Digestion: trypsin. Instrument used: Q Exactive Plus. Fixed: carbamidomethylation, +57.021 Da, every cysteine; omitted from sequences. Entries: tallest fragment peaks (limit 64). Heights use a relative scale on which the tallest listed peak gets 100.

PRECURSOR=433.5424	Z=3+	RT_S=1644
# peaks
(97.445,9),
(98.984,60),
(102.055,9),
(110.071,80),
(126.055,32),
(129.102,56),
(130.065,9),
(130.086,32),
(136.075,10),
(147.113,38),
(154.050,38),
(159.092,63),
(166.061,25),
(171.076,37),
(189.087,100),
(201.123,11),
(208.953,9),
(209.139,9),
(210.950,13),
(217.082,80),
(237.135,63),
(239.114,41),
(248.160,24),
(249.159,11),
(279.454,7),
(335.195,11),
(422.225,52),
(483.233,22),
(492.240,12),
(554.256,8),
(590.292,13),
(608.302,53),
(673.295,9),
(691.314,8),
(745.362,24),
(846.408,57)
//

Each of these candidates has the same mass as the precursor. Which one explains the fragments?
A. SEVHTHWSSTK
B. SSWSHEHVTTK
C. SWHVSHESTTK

Answer: A (SEVHTHWSSTK). Totals of matched b and y ions: 11 for A, 2 for B and 2 for C.

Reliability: secure
Assigned peaks: {"y1": 147.113, "y2": 248.160, "y3": 335.195, "y4": 422.225, "y5": 608.302, "y6": 745.362, "y7": 846.408, "y8 2+": 492.240, "b2": 217.082, "b5": 554.256, "b6": 691.314, "y1-H2O": 129.102, "y1-NH3": 130.086, "y3-H2O 2+": 159.092, "y5-H2O": 590.292, "y8-H2O 2+": 483.233, "a2": 189.087, "int VH-CO": 209.139, "int VH": 237.135, "int HT": 239.114, "immonium E": 102.055, "immonium H": 110.071}